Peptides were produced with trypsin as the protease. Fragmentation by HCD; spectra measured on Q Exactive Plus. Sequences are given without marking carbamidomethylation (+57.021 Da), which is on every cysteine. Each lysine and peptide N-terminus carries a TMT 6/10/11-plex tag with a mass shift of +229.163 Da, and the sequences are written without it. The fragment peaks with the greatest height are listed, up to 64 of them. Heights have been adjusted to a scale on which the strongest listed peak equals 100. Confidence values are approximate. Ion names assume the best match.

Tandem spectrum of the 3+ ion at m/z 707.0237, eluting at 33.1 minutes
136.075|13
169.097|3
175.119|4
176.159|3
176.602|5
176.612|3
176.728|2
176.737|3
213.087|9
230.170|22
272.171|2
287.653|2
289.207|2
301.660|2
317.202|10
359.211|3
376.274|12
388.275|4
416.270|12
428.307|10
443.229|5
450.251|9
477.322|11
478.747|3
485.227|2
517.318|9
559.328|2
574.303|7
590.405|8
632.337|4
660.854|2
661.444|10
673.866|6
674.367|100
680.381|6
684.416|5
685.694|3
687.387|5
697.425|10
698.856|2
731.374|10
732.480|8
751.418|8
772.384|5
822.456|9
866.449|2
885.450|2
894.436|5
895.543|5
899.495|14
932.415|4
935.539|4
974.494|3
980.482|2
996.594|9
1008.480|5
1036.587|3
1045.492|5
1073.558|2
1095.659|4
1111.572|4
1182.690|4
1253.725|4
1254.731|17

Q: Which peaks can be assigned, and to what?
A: 175.119 (y1 +R); 632.337 (y5); 899.495 (y8 +PAV); 450.251 (y8^2); 1111.572 (y10 +PD); 559.328 (b3 +TLD); 731.374 (b5 +DG); 894.436 (b6 +Y); 1008.480 (b7 +N); 866.449 (a6); 980.482 (a7); 136.075 (Y immonium); 230.170 (cleaved tag)

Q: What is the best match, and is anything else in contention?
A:
1. TLDDGYNPDPAVENTIR, probability 0.99
Another precursor seems to contribute: SVTYAALTK (2+), giving 376.274 (y1); 416.270 (b2); 477.322 (y2); 517.318 (b3); 590.405 (y3); 661.444 (y4); 680.381 (b4); 732.480 (y5); 751.418 (b5); 822.456 (b6); 895.543 (y6); 935.539 (b7); 996.594 (y7); 1036.587 (b8); 1095.659 (y8)